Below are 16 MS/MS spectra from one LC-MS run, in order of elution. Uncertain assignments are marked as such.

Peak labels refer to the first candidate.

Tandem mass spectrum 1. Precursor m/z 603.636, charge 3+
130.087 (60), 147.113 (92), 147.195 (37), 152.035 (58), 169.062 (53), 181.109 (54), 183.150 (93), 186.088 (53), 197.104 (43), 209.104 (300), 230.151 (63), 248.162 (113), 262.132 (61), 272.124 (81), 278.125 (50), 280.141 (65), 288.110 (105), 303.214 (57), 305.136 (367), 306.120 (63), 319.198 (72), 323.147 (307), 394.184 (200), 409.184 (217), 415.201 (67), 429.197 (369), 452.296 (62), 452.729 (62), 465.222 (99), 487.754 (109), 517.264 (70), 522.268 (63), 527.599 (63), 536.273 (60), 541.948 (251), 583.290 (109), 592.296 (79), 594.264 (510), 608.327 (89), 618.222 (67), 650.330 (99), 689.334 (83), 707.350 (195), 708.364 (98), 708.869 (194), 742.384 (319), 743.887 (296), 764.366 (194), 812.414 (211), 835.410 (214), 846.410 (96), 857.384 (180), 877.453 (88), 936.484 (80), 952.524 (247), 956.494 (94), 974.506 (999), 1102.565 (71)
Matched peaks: no ion series assigned
Possible peptides: none found

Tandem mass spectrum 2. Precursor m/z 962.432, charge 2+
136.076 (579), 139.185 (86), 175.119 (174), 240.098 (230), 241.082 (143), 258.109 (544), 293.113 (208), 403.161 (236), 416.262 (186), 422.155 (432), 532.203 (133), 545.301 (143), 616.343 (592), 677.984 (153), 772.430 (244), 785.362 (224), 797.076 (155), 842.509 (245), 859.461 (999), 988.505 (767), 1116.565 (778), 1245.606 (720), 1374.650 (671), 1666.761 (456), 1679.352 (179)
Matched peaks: y_7 859.461; y_9 1116.565; y_8 988.505; y_10 1245.606; y_11 1374.650; y_5 616.343; imm(Y) 136.076; b_2 258.109; y_13 1666.761; internal YEE 422.155; y_6 772.430; b_3-H2O 403.161; b_2-H2O 240.098; internal YE 293.113; y_3 416.262; y_1 175.119; y_4 545.301; b_2-NH3 241.082; b_4-H2O 532.203
Possible peptides:
  EQYEEEQESK(fo)AELQR, probability 0.90
Calculated monoisotopic mass: 1922.8494 Da
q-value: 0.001
From protein: Myosin-2 (Myh2, G3UW82)
Position in protein: 1352-1366

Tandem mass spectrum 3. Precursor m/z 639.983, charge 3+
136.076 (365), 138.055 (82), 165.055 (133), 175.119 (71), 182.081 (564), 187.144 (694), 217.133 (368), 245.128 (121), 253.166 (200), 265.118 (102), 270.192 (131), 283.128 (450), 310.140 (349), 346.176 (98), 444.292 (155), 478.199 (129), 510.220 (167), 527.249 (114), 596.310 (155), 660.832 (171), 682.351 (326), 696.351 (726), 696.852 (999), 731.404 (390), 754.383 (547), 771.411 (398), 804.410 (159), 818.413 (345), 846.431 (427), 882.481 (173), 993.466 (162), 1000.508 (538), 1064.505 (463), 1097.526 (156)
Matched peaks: b_14^2+ iso1 696.852; b_14^2+ 696.351; y_1 182.081; b_8 754.383; y_2 283.128; imm(Y) 136.076; internal PPD 310.140; b_16^2+ 818.413; b_2-NH3 253.166; b_9 882.481; b_13^2+ 660.832; internal PPDEA 510.220; b_12^2+ 596.310; b_2 270.192; y_4 527.249; y_2-H2O 265.118; internal PFT 346.176; b_3-H2O^2+ 175.119
Possible peptides:
  LRPGSGGEKPPDEAPFTY, probability 0.90
Calculated monoisotopic mass: 1916.9268 Da
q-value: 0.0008
From protein: Titin (Ttn, A2ASS6)
Position in protein: 12880-12897
Cleavage: one end was not made by the enzyme

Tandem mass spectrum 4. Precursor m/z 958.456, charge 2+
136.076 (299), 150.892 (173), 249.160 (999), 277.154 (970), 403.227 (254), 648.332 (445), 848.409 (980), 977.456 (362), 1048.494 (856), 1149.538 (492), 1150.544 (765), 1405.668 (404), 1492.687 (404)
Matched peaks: a_2 249.160; y_10 848.409; b_2 277.154; y_12 1048.494; y_13 1149.538; y_8 648.332; y_16 1405.668; y_17 1492.687; y_11 977.456; imm(Y) 136.076; y_5 403.227
Possible peptides:
  YLFSGAQTAEAEASSGGAAK, probability 0.90
Calculated monoisotopic mass: 1914.8959 Da
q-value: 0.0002
From protein: Myosin-2 (Myh2, G3UW82)
Position in protein: 622-641
Cleavage: one end was not made by the enzyme

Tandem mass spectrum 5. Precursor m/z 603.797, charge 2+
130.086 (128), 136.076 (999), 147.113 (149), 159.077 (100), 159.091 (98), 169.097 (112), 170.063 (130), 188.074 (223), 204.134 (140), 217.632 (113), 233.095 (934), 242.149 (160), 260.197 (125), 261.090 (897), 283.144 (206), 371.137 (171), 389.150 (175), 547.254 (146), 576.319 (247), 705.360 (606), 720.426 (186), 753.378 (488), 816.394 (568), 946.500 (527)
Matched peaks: a_2 233.095; b_2 261.090; y_5 705.360; y_6-NH3 816.394; y_7 946.500; y_4 576.319; internal LQ 242.149; y_1 147.113; y_1-NH3 130.086; y_2 260.197
Possible peptides:
  MELQEM(cam)QLK, probability 0.70

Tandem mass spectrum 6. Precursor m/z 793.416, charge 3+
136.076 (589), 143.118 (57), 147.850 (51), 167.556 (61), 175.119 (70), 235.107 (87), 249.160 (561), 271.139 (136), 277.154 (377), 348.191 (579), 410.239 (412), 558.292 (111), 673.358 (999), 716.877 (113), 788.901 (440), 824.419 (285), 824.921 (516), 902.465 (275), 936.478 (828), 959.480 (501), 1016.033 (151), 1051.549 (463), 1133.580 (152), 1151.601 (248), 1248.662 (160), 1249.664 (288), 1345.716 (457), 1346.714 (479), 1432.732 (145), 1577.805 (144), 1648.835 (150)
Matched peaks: y_12^2+ 673.358; y_8 936.478; imm(Y) 136.076; b_3 348.191; a_2 249.160; y_16^2+ iso1 824.921; y_18^2+ 959.480; y_12 iso1 1346.714; y_20^2+ 1051.549; y_12 1345.716; y_15^2+ 788.901; internal PPSK 410.239; b_2 277.154; y_16^2+ 824.419; y_17^2+ 902.465; y_10 1151.601; y_11 1248.662; y_10-H2O 1133.580; y_19^2+ 1016.033; y_13 1432.732; internal NK(fo) 271.139; y_13^2+ 716.877; b_5-NH3 558.292; internal YA 235.107; y_1 175.119
Possible peptides:
  IYALNK(fo)AGSSPPSKPTEYVTAR, probability 0.90
Calculated monoisotopic mass: 2377.2278 Da
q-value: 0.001
From protein: Titin (Ttn, A2ASS6)
Position in protein: 20955-20976

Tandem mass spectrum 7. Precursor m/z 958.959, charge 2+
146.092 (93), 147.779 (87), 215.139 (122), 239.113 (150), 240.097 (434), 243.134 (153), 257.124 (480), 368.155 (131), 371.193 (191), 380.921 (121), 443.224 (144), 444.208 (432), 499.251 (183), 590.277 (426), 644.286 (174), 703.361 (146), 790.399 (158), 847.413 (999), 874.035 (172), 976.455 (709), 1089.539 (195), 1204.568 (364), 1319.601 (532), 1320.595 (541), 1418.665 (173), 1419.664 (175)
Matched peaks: y_7 847.413; y_8 976.455; y_11 iso1 1320.595; y_11 1319.601; internal QQ 257.124; y_3-NH3 444.208; y_4 590.277; y_10 1204.568; y_9 1089.539; b_3 371.193; b_4 499.251; y_12 iso1 1419.664; y_12 1418.665; y_6 790.399; b_2 243.134; y_5 703.361; y_3-H2O 443.224; a_2 215.139
Possible peptides:
  LEQQVDDLEGSLEQE(cam)K, probability 0.70

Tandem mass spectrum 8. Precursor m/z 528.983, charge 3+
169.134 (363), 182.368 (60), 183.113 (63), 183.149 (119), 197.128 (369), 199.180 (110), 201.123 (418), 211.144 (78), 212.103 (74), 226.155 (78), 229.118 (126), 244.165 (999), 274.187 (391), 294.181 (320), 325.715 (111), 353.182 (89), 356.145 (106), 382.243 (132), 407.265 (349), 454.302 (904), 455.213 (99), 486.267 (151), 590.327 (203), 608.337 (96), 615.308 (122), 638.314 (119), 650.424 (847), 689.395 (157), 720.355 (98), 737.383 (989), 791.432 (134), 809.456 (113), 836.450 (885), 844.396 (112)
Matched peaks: y_2 244.165; b_6 737.383; y_4 454.302; b_7 836.450; y_6 650.424; internal EV-CO 201.123; internal PV 197.128; internal PV-CO 169.134; internal PVPI 407.265; internal PVP 294.181; b_5-H2O 590.327; b_3 382.243; internal EV 229.118; internal PI-CO 183.149; y_6^2+ 325.715; internal PEE 356.145; internal VPEE 455.213; b_6-NH3 720.355; b_5 608.337; internal PI 211.144; y_2-H2O 226.155; b_3-NH3^2+ 183.113
Possible peptides:
  (cam)-KPVPEEVVPVPIPK, probability 0.70

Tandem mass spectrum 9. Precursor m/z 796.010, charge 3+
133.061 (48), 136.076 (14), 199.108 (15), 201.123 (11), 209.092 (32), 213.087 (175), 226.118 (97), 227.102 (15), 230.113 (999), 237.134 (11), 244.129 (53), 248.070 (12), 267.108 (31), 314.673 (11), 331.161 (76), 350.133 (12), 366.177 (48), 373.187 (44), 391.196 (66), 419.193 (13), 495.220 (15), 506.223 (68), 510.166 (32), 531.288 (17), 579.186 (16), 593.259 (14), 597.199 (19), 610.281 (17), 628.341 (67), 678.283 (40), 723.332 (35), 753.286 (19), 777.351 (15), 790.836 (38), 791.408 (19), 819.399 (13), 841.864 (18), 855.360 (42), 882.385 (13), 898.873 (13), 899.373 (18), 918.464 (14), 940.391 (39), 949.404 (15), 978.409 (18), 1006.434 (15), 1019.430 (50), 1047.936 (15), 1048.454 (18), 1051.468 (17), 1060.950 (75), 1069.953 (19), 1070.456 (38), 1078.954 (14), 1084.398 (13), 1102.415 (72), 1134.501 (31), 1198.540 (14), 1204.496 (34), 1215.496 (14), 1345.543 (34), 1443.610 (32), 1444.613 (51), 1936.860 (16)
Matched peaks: y_2 230.113; y_2-NH3 213.087; b_2-H2O 226.118; y_3 331.161; b_9 1102.415; b_4 506.223; b_3 391.196; b_2 244.129; b_12 iso1 1444.613; b_18-H2O^2+ 1019.430; internal EVH 366.177; y_1 133.061; b_3-H2O 373.187; b_14^2+ 855.360; b_16-H2O^2+ 940.391; b_19-H2O^2+ iso1 1070.456; b_13^2+ 790.836; internal FDSC(cam) 510.166; b_12 1443.610; internal HE 267.108; b_19-H2O^2+ 1069.953; b_6 753.286; b_15^2+ iso1 899.373; b_2-NH3 227.102; internal EVHE 495.220; internal TP 199.108; b_16^2+ 949.404; b_5 593.259; b_10 1215.496; b_19^2+ 1078.954; b_9-H2O 1084.398; b_15^2+ 898.873; internal SC(cam) 248.070; internal FDS 350.133; internal VH 237.134
Possible peptides:
  DKFDSC(cam)SFDLEVHESTGTTPN, probability 0.99
Calculated monoisotopic mass: 2385.0067 Da
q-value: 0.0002
From protein: Myosin-binding protein C, slow-type (Mybpc1, A0A571BEN1)
Position in protein: 135-155
Cleavage: one end was not made by the enzyme

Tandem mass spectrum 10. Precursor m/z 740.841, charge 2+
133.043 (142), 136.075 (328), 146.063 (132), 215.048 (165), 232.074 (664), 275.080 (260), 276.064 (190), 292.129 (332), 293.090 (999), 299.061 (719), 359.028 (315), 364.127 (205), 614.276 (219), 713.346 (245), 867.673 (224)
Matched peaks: y_2 293.090; internal AC(cam) 232.074; internal YQ 292.129; imm(Y) 136.075; y_2-H2O 275.080; b_7 713.346; b_6 614.276; y_3 364.127; y_2-NH3 276.064; imm(C(cam)) 133.043
Possible peptides:
  LDQAGEVLYQAC(cam)N, probability 0.90
Calculated monoisotopic mass: 1479.6664 Da
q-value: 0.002
From protein: Titin (Ttn, A2ASS6)
Position in protein: 13249-13261
Cleavage: one end was not made by the enzyme

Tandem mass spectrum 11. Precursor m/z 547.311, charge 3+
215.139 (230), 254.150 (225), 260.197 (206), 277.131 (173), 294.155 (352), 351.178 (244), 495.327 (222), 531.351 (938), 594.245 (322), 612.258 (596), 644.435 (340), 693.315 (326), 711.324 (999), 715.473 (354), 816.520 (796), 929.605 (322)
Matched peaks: b_6 711.324; y_5 531.351; y_8 816.520; b_5 612.258; y_7 715.473; b_2 294.155; y_6 644.435; b_6-H2O 693.315; b_5-H2O 594.245; y_9 929.605; b_3 351.178; internal LT 215.139; y_2 260.197; b_2-NH3 277.131
Possible peptides:
  K(fo)HGC(cam)TVLTALGTILK, probability 0.70
  (fo)-KHGC(cam)TVLTALGTILK, probability 0.15
Localization is not certain.
From protein: Myoglobin (Mb, P04247)
Position in protein: 64-78

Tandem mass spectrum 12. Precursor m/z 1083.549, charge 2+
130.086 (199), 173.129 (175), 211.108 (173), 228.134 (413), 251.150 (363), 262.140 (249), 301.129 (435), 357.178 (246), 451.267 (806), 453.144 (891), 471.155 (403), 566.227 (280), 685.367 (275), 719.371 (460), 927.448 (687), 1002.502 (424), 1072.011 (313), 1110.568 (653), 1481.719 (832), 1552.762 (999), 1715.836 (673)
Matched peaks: y_14 1552.762; y_13 1481.719; b_4 451.267; y_15 1715.836; y_6 719.371; internal HY 301.129; internal NI 228.134; internal IH 251.150; b_6 685.367; y_2 262.140; y_1-NH3 130.086; a_2 173.129
Possible peptides:
  SLIHYAGTVDYNITGWLDK, probability 0.90
Calculated monoisotopic mass: 2165.0793 Da
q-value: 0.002
From protein: Myosin-2 (Myh2, G3UW82)
Position in protein: 581-599
Cleavage: one end was not made by the enzyme

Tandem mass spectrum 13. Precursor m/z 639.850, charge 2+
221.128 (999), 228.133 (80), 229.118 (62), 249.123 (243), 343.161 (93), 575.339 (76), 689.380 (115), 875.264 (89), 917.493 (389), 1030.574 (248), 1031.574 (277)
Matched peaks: a_2 221.128; y_8 917.493; y_9 iso1 1031.574; y_9 1030.574; b_2 249.123; y_6 689.380; internal DLN 343.161; internal LN 228.133; y_5 575.339; internal LD 229.118
Possible peptides:
  TFLDLNLDLSK, probability 0.90
Calculated monoisotopic mass: 1277.6867 Da
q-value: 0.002
From protein: NADH dehydrogenase [ubiquinone] flavoprotein 3, mitochondrial (Ndufv3, Q8BK30)
Position in protein: 79-89
Cleavage: one end was not made by the enzyme

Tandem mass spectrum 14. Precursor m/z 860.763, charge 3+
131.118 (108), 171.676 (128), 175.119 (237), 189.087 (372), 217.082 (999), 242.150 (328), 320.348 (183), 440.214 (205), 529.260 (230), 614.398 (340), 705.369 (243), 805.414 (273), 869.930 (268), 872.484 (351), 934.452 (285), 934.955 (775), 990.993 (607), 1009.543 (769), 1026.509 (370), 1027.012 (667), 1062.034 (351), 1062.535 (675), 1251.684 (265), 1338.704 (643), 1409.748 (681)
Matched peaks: b_2 217.082; y_8 1009.543; y_12 1409.748; y_19^2+ iso1 1062.535; y_18^2+ iso1 1027.012; y_11 1338.704; y_17^2+ 990.993; a_2 189.087; y_18^2+ 1026.509; y_19^2+ 1062.034; y_7 872.484; y_5 614.398; internal LQ 242.150; y_16^2+ 934.452; y_14^2+ 805.414; y_15^2+ 869.930; y_10 1251.684; y_12^2+ 705.369; y_1 175.119; b_5 529.260; b_4-H2O 440.214
Possible peptides:
  SELQAALEEAEASLEHEEGK(fo)ILR, probability 0.85
Calculated monoisotopic mass: 2579.2715 Da
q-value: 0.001
From protein: Myosin-1 (Myh1, Q5SX40)
Position in protein: 1545-1567

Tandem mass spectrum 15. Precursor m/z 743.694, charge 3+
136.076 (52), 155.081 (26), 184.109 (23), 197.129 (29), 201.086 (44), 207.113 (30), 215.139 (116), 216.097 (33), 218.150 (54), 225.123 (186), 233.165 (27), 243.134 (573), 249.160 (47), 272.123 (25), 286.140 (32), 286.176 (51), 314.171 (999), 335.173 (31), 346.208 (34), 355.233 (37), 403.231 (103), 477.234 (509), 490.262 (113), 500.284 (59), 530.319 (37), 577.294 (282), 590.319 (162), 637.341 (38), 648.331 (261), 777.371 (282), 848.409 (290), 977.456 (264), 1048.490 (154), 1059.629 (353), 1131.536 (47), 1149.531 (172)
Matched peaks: b_3 314.171; b_2 243.134; b_4 477.234; y_10 848.409; y_7 577.294; y_9 777.371; y_11 977.456; y_8 648.331; b_2-H2O 225.123; y_13 1149.531; b_5 590.319; y_12 1048.490; a_2 215.139; y_6 490.262; y_5 403.231; y_2 218.150; imm(Y) 136.076; a_3 286.176; y_13-H2O 1131.536; internal AE 201.086; y_4 346.208; internal SGA 216.097; internal AEA 272.123
Possible peptides:
  (fo)-TLAYLFSGAQTAEAEASSGGAAK, probability 0.90
Calculated monoisotopic mass: 2228.0597 Da
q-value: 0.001
From protein: Myosin-2 (Myh2, G3UW82)
Position in protein: 619-641

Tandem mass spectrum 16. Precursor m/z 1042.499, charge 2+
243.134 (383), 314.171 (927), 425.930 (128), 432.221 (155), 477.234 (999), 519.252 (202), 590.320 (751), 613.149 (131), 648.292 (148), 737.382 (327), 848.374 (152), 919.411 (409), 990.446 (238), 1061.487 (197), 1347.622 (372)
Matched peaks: b_4 477.234; b_3 314.171; b_5 590.320; y_11 919.411; b_2 243.134; y_17 1347.622; b_6 737.382; y_12 990.446; y_7 519.252; y_13 1061.487; y_6 432.221; y_10 848.374; y_8 648.292
Possible peptides:
  (fo)-TLAYLFSGAAAAAEAESGGGGGK, probability 0.90
Calculated monoisotopic mass: 2082.9858 Da
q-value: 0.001
From protein: Myosin-1 (Myh1, Q5SX40)
Position in protein: 619-641

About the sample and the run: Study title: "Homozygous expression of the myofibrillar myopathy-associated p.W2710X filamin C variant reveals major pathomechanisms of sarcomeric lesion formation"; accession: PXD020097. The sample originates from Mus musculus. The study examines homozygous knock-in mice carrying the myofibrillar myopathy-associated filamin C p.W2711X truncation to uncover mechanisms of sarcomeric lesion formation. Type I and type II fibers were laser-microdissected from soleus muscle of homozygous and wild-type mice and compared by label-free spectral-counting proteomics. Experimental condition: material: soleus muscle fiber sarcoplasm, laser-microdissected; extract: tryptic digest. Digested with trypsin. Which instrument? Q Exactive.